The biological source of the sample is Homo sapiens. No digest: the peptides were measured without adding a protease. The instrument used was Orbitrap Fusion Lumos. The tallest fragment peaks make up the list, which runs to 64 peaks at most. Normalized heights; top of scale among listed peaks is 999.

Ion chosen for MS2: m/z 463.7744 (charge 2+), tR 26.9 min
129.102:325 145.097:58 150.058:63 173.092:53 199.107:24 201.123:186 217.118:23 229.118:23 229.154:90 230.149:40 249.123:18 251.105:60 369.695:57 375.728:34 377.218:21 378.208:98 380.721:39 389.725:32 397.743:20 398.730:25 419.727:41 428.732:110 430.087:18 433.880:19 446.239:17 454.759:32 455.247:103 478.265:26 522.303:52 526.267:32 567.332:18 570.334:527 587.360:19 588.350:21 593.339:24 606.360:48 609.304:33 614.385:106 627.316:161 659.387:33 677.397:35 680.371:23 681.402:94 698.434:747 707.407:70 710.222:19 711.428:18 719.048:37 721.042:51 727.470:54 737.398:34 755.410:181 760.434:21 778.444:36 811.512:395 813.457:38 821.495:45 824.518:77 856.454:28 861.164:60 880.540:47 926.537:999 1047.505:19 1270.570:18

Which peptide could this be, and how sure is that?
1) DLKGRQPL, probability 0.95

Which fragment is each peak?
926.54 (prec), 698.43 (y6), 570.33 (b5), 811.51 (y7), 201.12 (a2), 681.40 (y6-17), 229.15 (y2), 199.11 (b4-17(2+)), 229.12 (b2), 397.74 (y7-17(2+))
Likely interfering peptide: ATKTKFTM (2+, m/z 464.25): 150.06 (y1), 173.09 (b2), 251.11 (y2), 526.27 (y4), 627.32 (y5), 677.40 (b6), 755.41 (y6), 778.44 (b7), 856.45 (y7)